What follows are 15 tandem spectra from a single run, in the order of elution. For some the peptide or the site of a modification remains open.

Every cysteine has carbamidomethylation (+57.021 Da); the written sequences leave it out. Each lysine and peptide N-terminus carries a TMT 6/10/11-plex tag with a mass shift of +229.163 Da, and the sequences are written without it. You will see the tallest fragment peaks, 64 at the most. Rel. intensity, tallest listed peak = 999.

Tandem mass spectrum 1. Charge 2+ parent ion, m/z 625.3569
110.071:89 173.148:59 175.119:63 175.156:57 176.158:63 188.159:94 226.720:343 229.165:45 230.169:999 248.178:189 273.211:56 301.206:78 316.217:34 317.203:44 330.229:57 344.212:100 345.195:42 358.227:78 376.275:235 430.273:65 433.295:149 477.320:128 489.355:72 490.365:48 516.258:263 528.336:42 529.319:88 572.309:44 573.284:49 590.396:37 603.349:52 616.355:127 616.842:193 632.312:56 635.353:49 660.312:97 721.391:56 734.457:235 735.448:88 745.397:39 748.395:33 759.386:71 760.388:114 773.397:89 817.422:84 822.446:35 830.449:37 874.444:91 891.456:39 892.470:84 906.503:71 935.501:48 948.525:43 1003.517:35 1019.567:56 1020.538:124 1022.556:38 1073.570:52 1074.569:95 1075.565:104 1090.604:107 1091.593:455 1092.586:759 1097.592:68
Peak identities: intact tag at 230.169 | a1 at 316.217 | b1 at 344.212 | y1 at 376.275 | y2 at 477.320 | b3 at 516.258 | b4 at 573.284 | y3 at 590.396 | prec-H2O 2+ at 616.355 | prec-NH3 2+ at 616.842 | a5 at 632.312 | b5 at 660.312 | y5 at 734.457 | y5 M+1 at 735.448 | a6 at 745.397 | b6 at 773.397 | b7 at 874.444 | y7 at 906.503
Peptide: NGDGSITK
Confidence: 95%
Could also be: none in contention

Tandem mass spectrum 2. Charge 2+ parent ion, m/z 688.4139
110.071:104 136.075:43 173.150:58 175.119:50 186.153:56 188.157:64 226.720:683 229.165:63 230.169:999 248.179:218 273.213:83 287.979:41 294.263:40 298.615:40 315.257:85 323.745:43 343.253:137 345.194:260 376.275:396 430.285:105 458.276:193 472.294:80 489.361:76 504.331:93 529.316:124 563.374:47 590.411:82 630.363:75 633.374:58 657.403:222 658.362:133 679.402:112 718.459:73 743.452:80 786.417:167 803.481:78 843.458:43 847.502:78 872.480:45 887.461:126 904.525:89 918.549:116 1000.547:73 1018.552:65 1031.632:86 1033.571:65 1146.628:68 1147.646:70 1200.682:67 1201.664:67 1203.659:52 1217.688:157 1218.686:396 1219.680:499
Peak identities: intact tag at 230.169 | b1 at 345.194 | y1 at 376.275 | a2 at 430.285 | b2 at 458.276 | y2 at 489.361 | b3 at 529.316 | y3 at 590.411 | a4 at 630.363 | b4 at 658.362 | prec-H2O 2+ at 679.402 | y4 at 718.459 | b5 at 786.417 | y5 at 847.502 | b6 at 887.461 | y6 at 918.549 | b7 at 1000.547 | y7 at 1031.632
Peptide: DLAEQTLK
Confidence: 95%
Could also be: none in contention

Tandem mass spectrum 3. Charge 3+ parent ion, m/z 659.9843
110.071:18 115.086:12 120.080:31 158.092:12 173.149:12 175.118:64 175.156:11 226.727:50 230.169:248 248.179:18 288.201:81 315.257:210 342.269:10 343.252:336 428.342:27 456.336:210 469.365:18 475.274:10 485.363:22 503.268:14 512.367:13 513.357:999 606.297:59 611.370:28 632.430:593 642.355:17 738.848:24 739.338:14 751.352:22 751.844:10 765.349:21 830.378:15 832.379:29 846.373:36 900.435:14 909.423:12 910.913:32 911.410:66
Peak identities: nothing assigned
Peptide: none found

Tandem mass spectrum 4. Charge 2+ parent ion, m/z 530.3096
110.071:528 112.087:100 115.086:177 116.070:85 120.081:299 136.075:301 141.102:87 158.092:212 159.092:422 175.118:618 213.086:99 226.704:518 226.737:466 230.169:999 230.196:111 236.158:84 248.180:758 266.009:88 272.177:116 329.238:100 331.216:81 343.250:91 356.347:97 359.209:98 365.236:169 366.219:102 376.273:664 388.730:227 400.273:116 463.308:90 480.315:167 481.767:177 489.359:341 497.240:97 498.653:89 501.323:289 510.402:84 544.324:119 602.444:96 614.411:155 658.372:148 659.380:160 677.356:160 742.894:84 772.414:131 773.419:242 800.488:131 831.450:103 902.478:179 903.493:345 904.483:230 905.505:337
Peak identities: nothing assigned
Peptide: no reliable match

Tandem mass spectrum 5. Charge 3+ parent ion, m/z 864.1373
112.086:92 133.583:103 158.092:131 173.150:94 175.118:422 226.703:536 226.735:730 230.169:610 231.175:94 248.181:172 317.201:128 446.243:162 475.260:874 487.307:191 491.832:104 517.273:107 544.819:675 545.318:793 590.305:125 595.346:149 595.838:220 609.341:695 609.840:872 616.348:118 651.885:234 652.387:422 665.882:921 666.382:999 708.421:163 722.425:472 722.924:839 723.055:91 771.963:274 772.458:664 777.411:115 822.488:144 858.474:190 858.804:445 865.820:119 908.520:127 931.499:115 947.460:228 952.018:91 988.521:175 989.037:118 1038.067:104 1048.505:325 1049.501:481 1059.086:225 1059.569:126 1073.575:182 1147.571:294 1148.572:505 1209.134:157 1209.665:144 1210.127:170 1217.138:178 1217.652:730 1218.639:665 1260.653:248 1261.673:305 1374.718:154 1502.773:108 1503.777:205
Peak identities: nothing assigned
Peptide: unidentified

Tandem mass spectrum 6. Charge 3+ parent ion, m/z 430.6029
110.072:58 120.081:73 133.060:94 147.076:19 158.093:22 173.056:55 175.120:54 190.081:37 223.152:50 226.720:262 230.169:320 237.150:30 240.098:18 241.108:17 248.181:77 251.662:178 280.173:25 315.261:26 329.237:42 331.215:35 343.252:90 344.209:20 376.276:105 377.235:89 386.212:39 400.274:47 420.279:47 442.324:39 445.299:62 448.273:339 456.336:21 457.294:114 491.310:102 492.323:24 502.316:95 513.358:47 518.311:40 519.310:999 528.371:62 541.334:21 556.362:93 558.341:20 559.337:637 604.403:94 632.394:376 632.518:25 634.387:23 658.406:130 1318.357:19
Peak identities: nothing assigned
Peptide: none found

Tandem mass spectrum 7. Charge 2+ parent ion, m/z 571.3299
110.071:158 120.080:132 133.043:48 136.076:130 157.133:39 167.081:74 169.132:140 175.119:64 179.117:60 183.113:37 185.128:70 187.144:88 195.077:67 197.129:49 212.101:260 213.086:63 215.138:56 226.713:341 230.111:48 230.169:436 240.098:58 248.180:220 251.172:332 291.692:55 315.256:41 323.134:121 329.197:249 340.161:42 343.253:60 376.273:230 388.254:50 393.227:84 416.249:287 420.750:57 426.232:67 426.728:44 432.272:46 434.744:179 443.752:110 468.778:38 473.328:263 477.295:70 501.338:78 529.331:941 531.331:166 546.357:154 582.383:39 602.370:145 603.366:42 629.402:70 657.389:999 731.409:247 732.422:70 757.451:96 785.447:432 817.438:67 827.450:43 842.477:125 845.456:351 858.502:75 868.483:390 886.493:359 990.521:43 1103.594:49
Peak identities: nothing assigned
Peptide: no confident match

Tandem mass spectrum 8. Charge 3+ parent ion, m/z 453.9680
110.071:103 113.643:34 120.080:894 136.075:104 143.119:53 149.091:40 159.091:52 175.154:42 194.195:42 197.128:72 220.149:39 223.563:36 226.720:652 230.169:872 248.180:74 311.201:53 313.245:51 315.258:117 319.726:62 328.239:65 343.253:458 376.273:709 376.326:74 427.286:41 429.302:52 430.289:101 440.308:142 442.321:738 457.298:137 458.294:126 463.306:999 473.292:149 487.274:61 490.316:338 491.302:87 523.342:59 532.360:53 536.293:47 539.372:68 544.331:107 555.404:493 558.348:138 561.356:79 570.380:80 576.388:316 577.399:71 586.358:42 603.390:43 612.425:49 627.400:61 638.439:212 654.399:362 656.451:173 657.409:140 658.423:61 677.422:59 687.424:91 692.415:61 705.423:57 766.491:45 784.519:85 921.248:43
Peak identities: intact tag at 230.169 | a1 at 315.258 | b1 at 343.253 | y1 at 376.273 | b2 at 442.321 | y2 at 463.306 | b3 at 555.404 | y3 at 576.388 | y3 M+1 at 577.399 | b4-H2O at 638.439 | b4 at 656.451 | y4-NH3 at 687.424 | b5-H2O at 766.491
Peptide: IVLTQISK
Confidence: 95%
Could also be: none in contention

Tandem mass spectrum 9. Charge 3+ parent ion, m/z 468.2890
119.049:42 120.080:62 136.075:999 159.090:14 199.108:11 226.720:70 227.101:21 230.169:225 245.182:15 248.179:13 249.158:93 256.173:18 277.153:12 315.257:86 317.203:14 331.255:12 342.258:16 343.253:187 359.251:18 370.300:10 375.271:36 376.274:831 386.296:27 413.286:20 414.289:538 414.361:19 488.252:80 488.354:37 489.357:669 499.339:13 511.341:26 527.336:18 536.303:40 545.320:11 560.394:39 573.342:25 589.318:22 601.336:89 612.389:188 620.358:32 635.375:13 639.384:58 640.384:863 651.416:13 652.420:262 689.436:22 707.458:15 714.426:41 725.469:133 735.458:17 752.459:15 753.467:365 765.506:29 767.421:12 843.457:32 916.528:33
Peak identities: intact tag at 230.169 | y2 2+ at 245.182 | y1-NH3 at 359.251 | y1 at 376.274 | b2 at 488.252 | y2 at 489.357 | y3 at 560.394 | a3 at 573.342 | b3 at 601.336 | y4 at 689.436 | b4 at 714.426 | b5 at 843.457
Peptide: EELLEALK
Confidence: 90%
Could also be: none in contention
Likely interfering peptide: IAPELYLK/3 at m/z 468.97, with b2 at 414.289 | b3 at 511.341 | b4 at 640.384 | y3 at 652.420 | b5 at 753.467 | y4 at 765.506 | b6 at 916.528

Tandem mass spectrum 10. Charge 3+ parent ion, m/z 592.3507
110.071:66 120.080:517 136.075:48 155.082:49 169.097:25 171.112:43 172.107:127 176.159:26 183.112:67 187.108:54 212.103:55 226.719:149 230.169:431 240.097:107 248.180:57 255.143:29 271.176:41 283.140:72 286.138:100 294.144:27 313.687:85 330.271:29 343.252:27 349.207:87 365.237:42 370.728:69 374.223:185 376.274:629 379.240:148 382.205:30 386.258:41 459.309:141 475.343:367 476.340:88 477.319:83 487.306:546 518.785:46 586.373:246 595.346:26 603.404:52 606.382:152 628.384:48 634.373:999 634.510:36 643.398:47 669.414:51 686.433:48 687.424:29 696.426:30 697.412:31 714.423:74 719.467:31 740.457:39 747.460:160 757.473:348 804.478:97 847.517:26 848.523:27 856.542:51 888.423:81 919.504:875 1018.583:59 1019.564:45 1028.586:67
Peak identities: nothing assigned
Peptide: not identified

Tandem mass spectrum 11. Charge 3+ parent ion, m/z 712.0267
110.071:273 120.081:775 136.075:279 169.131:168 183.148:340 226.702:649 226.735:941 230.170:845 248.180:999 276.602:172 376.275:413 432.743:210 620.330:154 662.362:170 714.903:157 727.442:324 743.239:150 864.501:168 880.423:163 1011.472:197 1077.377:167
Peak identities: nothing assigned
Peptide: none found

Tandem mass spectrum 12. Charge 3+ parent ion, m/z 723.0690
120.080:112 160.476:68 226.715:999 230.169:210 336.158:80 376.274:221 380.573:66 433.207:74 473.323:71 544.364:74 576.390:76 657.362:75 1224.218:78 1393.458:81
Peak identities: nothing assigned
Peptide: unidentified

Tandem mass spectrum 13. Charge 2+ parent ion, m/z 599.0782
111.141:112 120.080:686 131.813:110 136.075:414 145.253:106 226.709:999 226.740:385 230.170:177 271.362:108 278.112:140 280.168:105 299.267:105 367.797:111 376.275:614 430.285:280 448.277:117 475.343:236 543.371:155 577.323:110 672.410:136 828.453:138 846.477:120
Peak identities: nothing assigned
Peptide: unidentified

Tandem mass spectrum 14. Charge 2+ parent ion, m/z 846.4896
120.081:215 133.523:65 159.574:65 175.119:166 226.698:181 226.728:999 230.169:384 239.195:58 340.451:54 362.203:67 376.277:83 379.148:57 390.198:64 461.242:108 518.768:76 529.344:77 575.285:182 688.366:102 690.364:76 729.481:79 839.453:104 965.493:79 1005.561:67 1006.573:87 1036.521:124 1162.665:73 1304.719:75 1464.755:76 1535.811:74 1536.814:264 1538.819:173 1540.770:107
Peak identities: nothing assigned
Peptide: no confident match

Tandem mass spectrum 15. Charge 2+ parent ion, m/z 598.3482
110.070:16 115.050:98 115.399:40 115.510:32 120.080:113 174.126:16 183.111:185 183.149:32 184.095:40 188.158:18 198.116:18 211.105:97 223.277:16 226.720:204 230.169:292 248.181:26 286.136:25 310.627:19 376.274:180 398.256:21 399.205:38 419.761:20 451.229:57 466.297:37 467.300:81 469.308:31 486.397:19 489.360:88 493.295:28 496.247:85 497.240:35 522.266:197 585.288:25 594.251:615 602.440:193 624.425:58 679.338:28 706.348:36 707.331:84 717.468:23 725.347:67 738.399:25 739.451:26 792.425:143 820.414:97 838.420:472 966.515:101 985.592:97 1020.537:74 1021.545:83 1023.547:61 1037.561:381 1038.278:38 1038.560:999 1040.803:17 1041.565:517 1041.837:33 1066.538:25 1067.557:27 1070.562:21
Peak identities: nothing assigned
Peptide: no reliable match

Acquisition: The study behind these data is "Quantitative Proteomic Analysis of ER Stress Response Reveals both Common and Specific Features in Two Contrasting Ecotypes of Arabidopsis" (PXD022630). The sample under study is from Arabidopsis thaliana. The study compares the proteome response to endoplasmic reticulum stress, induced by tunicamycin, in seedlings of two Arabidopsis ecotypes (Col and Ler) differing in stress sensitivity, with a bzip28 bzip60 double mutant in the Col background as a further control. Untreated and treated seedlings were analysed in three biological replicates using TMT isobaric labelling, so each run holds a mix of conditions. Sample details: material: whole seedlings. The peptides come from proteins digested with trypsin. Which instrument and fragmentation? Q Exactive and HCD.